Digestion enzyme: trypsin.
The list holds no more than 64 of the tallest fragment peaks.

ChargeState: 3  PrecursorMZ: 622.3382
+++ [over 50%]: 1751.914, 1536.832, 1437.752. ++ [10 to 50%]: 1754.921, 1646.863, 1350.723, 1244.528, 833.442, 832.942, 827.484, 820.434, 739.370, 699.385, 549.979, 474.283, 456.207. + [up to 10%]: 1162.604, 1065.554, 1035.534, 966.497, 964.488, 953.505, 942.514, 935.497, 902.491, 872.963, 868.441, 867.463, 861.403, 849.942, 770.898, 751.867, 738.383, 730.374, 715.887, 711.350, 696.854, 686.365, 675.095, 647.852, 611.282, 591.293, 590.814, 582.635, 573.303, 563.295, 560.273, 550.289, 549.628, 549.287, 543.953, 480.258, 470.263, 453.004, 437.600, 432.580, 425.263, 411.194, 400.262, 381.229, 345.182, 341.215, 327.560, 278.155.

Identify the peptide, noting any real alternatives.
LSQVSGTLHDKPQPVMK (confidence 0.99)

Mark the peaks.
- 278.16: y(2)
- 474.28: y(4)
- 699.39: y(6)
- 827.48: y(7)
- 832.94: y(15)++
- 833.44: y(15)++ M+1
- 867.46: y(16)-H2O++
- 942.51: y(8)
- 1350.72: y(12)
- 1437.75: y(13)
- 1536.83: y(14)
- 1646.86: y(15)-H2O
- 1751.91: y(16)

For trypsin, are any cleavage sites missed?
No site was missed.

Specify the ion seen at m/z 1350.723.
The peak at m/z 1350.723 belongs to y(12), i.e. the last 12 residues (GTLHDKPQPVMK), charge 1+.